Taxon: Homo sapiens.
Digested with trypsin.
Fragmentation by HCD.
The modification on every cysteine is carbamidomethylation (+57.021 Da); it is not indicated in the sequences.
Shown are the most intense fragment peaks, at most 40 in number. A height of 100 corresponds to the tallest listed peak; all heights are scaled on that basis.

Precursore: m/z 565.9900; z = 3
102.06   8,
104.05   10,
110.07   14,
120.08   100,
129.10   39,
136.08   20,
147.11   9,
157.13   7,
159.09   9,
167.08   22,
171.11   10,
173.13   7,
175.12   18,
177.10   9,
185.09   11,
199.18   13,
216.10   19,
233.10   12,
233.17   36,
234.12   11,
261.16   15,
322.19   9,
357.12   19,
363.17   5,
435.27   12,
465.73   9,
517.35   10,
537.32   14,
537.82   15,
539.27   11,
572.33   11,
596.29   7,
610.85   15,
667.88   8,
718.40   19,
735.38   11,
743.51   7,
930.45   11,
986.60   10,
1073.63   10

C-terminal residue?
R, that is, arginine.

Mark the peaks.
120.08 Imm-F, 233.17 a2, 216.10 int. TN, 718.40 y13²⁺, 175.12 y1, 261.16 b2, 610.85 y11²⁺, 537.82 y10²⁺ 13C, 537.32 y10²⁺, 986.60 y9, 1073.63 y10, 517.35 y4, 667.88 y12²⁺, 743.51 y6, 363.17 int. FTN

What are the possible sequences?
1. LFTNFSGADLLKLTR (confidence 90%)